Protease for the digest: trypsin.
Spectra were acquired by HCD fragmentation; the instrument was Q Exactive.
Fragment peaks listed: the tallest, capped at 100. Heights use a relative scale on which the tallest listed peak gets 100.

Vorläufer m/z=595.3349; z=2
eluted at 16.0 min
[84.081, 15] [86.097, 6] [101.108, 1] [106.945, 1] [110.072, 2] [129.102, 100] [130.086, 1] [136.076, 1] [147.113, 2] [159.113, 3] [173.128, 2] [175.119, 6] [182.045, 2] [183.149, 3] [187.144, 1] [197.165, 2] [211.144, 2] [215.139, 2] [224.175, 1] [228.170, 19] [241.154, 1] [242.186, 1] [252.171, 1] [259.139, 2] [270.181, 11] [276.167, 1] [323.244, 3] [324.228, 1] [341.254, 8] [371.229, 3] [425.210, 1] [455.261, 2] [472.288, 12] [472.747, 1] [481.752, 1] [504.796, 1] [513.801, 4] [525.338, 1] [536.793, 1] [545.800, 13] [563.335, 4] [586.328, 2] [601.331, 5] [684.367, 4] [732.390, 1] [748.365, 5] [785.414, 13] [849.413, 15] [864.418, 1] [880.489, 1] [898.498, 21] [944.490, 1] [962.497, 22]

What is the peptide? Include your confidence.
VKLTM(+15.99)EPVTR (confidence 0.99)

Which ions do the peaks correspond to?
175.12  y1
276.17  y2
472.29  y4
601.33  y5
748.37  y6
849.41  y7
425.21  y7^2
962.50  y8
481.75  y8^2
545.80  y9^2
228.17  b2
341.25  b3
259.14  y2-NH3
455.26  y4-NH3
684.37  y6-CH4SO
785.41  y7-CH4SO
898.50  y8-CH4SO
944.49  y8-H2O
472.75  y8-H2O^2
513.80  y9-CH4SO^2
536.79  y9-H2O^2
211.14  b2-NH3
323.24  b3-H2O
324.23  b3-NH3
525.34  b5-CH4SO
563.34  precursor-CH4SO^2
586.33  precursor-H2O^2
84.08  Imm-K-NH3
86.10  Imm-L/I
101.11  Imm-K

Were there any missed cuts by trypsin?
Uncut after K2; total 1.

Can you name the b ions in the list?
b2 and b3.